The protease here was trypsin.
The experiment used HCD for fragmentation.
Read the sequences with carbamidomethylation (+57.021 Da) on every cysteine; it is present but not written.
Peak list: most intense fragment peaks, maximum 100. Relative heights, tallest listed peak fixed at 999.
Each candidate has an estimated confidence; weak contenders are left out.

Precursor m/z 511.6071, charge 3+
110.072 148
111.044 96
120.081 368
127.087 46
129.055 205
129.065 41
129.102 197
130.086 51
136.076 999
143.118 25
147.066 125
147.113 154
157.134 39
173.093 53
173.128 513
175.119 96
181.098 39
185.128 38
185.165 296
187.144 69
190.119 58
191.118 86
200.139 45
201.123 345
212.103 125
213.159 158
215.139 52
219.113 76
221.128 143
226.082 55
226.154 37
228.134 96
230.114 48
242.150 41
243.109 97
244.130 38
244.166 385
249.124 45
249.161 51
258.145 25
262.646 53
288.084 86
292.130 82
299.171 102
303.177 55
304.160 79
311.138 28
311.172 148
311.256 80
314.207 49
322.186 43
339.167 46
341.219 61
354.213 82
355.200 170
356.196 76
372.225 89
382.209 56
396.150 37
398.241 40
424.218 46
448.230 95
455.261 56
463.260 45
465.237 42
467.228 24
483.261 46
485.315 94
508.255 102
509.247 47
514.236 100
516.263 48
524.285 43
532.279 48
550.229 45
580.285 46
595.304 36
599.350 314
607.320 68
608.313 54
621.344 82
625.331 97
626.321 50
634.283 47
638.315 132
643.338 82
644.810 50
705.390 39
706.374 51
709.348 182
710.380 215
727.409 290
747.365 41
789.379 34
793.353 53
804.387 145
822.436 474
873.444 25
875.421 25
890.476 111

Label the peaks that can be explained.
147.113 [y1 +K] | 244.166 [y2 +P] | 372.225 [y3 +Q] | 485.315 [y4 +I] | 599.350 [y5 +N] | 727.409 [y6 +Q] | 890.476 [y7 +Y] | 213.159 [b2 +LV] | 341.219 [b3 +Q] | 455.261 [b4 +N] | 643.338 [b6 +ST] | 129.102 [y1-H2O] | 130.086 [y1-NH3] | 226.154 [y2-H2O] | 354.213 [y3-H2O] | 355.200 [y3-NH3] | 710.380 [y6-NH3] | 873.444 [y7-NH3] | 524.285 [b5-H2O] | 625.331 [b6-H2O] | 626.321 [b6-NH3] | 789.379 [b7-NH3] | 185.165 [a2] | 136.076 [immonium Y]

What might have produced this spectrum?
LVQNSTYQNIQPK
Confidence: 99%

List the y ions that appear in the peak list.
y1, y2, y3, y4, y5, y6 and y7.

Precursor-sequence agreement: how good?
Error in ppm: 0.0 (calculated m/z 511.6071).

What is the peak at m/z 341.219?
What appears at m/z 341.219 is b3, namely the first 3 residues (LVQ), charge 1+.

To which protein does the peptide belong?
Zinc finger protein 518A (ZNF518A, Q6AHZ1), residues 1122 to 1134.